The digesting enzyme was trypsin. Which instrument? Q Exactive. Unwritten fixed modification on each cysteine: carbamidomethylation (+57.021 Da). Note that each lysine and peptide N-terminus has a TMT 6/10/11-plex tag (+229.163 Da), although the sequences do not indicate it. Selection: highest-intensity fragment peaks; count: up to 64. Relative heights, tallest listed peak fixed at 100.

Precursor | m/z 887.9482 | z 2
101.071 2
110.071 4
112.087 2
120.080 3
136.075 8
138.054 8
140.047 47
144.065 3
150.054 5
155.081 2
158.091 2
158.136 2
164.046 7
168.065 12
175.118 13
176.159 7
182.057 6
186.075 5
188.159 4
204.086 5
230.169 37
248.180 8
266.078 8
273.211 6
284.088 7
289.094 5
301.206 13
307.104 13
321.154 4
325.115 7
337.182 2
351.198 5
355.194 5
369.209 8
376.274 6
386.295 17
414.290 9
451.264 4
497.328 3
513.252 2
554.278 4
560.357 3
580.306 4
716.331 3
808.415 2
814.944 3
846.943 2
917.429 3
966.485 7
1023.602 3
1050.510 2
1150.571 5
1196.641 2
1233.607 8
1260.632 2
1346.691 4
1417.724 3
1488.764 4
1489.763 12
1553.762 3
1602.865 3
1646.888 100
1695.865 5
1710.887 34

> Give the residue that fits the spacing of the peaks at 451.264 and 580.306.
The match is glutamate (E): gap 129.042, residue mass 129.043.

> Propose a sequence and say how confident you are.
AIM[Oxidation]GTM[Oxidation]TVEEIYR (prob. 99%)

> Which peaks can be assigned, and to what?
112.087: R-NH3 immonium
136.075: Y immonium
158.091: y1-NH3+
175.118: y1+
230.169: tag ion
273.211: a1+
301.206: b1+
321.154: y2-NH3+
386.295: a2+
414.290: b2+
451.264: y3+
497.328: b3-CH4SO+
580.306: y4+
808.415: y6+
1150.571: y10-CH4SO+
1260.632: b10-CH4SO+

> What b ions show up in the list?
b1 and b2.